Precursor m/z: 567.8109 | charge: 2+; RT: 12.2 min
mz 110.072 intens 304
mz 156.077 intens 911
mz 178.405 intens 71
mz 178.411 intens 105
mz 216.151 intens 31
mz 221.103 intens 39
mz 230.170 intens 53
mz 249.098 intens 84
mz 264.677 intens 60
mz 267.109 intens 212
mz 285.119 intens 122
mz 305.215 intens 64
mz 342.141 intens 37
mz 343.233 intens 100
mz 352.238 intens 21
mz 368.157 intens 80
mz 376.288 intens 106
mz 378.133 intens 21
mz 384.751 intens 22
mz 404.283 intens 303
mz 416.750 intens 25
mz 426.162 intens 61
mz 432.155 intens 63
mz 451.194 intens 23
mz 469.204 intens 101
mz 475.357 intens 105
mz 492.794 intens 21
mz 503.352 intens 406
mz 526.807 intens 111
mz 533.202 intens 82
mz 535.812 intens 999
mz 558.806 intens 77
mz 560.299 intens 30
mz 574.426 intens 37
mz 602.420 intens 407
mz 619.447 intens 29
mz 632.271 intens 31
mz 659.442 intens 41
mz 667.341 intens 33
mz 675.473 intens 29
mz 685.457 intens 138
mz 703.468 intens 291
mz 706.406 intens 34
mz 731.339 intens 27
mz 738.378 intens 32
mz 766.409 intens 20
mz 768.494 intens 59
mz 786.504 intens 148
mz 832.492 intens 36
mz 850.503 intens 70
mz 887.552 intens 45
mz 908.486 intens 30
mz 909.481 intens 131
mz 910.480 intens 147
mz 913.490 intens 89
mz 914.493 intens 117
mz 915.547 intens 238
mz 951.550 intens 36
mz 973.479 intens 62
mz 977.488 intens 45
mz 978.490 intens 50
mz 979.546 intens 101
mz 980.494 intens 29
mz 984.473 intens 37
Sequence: (+304.21)-VVVTM(+15.99)EH [very strong, 99%]
Modifications: a TMTpro tag on the N-terminus and oxidation on M5 | Formula: C43[13C]7H84N10[15N]2O15S | Monoisotopic mass: 1133.6075 Da | Mass error: -0.3 ppm | Matched intensity: 75% | Bond coverage: 6 of 6 | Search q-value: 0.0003 | Protein: Succinyl-CoA:3-ketoacid coenzyme A transferase 1, mitochondrial (OXCT1, P55809) | Protein positions: 437-443 | Species: Homo sapiens | Neutral mass: 1133.607 Da
Peak labels: imm(H) 110.072, y_1 156.077, y_2-H2O 267.109, y_2 285.119, intact tag 305.215, y_3-CH4SO 368.157, a_1 376.288, internal TM(+15.99)E 378.133, b_1 404.283, y_3 432.155, y_4-CH4SO 469.204, a_2 475.357, b_2 503.352, y_4 533.202, p-CH4SO++ 535.812, p-H2O++ 558.806, a_3 574.426, b_3 602.420, y_5 632.271, y_6-CH4SO 667.341, a_4 675.473, b_4-H2O 685.457, b_4 703.468, y_6 731.339, b_5-CH4SO 786.504, b_5-H2O 832.492, b_5 850.503, b_6-CH4SO 915.547, a_6 951.550, b_6 979.546

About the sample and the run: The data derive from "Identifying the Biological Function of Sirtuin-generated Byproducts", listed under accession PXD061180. The analysed material came from Homo sapiens. Conditions of this sample: strain: HCT116; material: cell lysate; extract: soluble fraction after 48-58 °C heat gradient; multiplexed treatments: water control, O-acetyl-ADP-ribose, ADP-ribose, nicotinamide, NAD, AMP (1 mM each). enzyme=trypsin. Data were collected with HCD fragmentation on Orbitrap Fusion Lumos.